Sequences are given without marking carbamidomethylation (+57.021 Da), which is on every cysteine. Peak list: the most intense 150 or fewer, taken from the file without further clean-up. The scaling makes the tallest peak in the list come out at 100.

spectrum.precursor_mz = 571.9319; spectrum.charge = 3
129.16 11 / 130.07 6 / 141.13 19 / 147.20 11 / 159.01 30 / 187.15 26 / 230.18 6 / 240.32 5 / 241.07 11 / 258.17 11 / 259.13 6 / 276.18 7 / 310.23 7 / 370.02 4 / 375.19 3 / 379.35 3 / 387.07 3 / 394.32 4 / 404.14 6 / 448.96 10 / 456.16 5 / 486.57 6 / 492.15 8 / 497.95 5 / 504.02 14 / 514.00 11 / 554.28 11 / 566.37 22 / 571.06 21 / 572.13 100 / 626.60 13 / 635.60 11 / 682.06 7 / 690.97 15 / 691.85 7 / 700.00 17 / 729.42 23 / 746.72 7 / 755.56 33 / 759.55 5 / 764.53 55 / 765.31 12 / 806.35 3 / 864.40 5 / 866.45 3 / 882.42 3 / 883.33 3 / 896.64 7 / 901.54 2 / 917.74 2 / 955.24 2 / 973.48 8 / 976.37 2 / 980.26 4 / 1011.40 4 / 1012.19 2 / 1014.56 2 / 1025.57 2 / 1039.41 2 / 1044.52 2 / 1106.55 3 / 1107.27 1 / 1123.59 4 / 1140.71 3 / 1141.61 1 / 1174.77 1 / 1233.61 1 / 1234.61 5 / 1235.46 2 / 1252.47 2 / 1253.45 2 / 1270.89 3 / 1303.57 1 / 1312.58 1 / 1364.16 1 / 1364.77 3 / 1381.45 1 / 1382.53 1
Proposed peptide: GEEEEDEHLELKEK
P(correct): 0.99
PTMs: none | Chemical formula: C71H112N18O31 | Theoretical neutral mass: 1712.7741 Da | Share of listed intensity explained: 42% | Organism: Danio rerio | Order not fixed by the main ion series: G1-E2, L9-L11
Ion assignments:
147.20  y1
276.18  y2
404.14  y3
759.55  y6
896.64  y7
448.96  y7++
1025.57  y8
1140.71  y9
635.60  y10++
700.00  y11++
764.53  y12++
187.15  b2
955.24  b8
129.16  y1-H2O
258.17  y2-H2O
1123.59  y9-NH3
690.97  y11-H2O++
755.56  y12-H2O++
159.01  a2
566.37  prec-H2O+++
1141.61  y9 isotope

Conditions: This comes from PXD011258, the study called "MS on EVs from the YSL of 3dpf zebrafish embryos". The sample was obtained from Danio rerio. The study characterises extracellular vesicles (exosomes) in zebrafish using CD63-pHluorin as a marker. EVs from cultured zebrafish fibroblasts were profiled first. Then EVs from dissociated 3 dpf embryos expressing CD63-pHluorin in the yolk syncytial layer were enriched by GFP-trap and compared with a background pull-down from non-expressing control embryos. Conditions of this sample: material: extracellular vesicles. Cleaved with trypsin. Fragmentation by HCD; spectra measured on LTQ Orbitrap. Fragment masses are of low resolution, good to about 0.5 m/z.